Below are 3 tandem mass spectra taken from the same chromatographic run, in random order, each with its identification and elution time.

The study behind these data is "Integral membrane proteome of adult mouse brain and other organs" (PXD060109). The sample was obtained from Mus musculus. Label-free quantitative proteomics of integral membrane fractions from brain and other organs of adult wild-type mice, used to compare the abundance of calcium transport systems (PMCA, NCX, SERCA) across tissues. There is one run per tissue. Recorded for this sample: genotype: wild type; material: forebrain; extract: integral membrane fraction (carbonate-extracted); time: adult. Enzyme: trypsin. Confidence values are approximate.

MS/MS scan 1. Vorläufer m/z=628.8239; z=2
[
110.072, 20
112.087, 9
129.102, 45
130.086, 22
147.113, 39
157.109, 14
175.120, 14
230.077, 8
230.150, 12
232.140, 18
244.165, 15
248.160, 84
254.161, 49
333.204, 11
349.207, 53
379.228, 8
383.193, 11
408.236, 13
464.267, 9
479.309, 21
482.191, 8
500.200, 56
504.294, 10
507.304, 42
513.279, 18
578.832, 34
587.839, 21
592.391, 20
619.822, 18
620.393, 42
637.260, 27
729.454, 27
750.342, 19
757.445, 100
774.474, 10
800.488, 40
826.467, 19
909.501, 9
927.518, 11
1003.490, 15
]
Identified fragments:
757.445	b7
248.160	y2
500.200	y4
349.207	y3
254.161	b2
129.102	y1-H2O
620.393	b6
507.304	b5
147.113	y1
729.454	a7
637.260	y5
130.086	y1-NH3
479.309	a5
592.391	a6
110.072	H immonium
750.342	y6
619.822	prec-H2O++
1003.490	y9
408.236	b4
230.150	y2-H2O
333.204	b3-H2O
504.294	internal-PGVLH
112.087	R-NH3 immonium
482.191	y4-H2O
379.228	b7++
Candidates, best first:
1. RPPGVLHC[Trioxidation]TTK: high
tR = 29.4 min

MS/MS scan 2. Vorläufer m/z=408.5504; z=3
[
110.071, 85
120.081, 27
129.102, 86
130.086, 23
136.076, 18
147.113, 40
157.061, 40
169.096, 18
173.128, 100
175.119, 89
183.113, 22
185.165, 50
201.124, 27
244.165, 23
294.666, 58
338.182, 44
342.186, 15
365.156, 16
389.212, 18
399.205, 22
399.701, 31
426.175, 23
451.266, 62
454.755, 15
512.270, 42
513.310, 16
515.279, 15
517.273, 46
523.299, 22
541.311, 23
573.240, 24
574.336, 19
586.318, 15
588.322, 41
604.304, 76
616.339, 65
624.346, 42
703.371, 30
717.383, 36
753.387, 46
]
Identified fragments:
175.119	y1
753.387	y5
338.182	y2
624.346	y4
523.299	y3
136.076	Y immonium
Candidates, best first:
1. VNGSLETK[Carbamidomethyl]YR: high
tR = 37.1 min

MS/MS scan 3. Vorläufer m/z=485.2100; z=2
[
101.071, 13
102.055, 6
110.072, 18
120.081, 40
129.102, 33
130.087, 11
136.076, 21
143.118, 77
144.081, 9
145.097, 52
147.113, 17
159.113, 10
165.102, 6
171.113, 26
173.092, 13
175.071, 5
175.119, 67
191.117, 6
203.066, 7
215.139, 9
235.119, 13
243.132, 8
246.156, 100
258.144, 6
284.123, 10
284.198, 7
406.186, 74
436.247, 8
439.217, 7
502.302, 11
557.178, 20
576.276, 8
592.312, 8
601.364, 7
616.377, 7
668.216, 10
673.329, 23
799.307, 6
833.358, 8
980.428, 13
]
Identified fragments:
246.156	y2
143.118	a2
406.186	y3
175.119	y1
171.113	b2
557.178	y4
668.216	y5-H2O
215.139	internal-LE-CO
243.132	internal-LE
284.198	b3
102.055	E immonium
799.307	y6
Candidates, best first:
1. GLLEC[Trioxidation]C[Carbamidomethyl]AR: high
tR = 61.4 min